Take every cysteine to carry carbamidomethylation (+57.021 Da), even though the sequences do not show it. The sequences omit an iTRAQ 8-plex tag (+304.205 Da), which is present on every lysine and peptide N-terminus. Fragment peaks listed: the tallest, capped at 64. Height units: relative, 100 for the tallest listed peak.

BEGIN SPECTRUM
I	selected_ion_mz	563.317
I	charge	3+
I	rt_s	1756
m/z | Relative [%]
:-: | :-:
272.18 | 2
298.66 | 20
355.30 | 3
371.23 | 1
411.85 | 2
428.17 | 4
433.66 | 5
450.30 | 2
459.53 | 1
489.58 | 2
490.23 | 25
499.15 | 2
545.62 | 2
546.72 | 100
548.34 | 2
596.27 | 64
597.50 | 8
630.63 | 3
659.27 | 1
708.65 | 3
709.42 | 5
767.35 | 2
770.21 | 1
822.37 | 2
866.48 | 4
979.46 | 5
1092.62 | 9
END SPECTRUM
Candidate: DTDMVLIPAGVPR
How sure: confident, 99%
Other possibilities: nothing close
Calculated monoisotopic mass: 1686.9281 Da; Bond coverage: 8 of 12; Protein: Malate dehydrogenase, mitochondrial (MDH1, P17505); Protein positions: 87-99; Organism: Saccharomyces cerevisiae; Measured neutral mass: 1686.929 Da; Order not shown by the fragments: D1-M4, P12-R13
What each peak is:
272.18: y2
371.23: y3
428.17: y4
499.15: y5
596.27: y6
298.66: y6++
709.42: y7
355.30: y7++
767.35: b4
866.48: b5
433.66: b5++
979.46: b6
490.23: b6++
1092.62: b7
546.72: b7++

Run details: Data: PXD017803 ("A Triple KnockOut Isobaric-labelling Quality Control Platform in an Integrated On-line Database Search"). Material from Saccharomyces cerevisiae was analysed. Proteolysis: trypsin. Fragment ions were generated by CID. Fragment masses are of low resolution, good to about 0.5 m/z.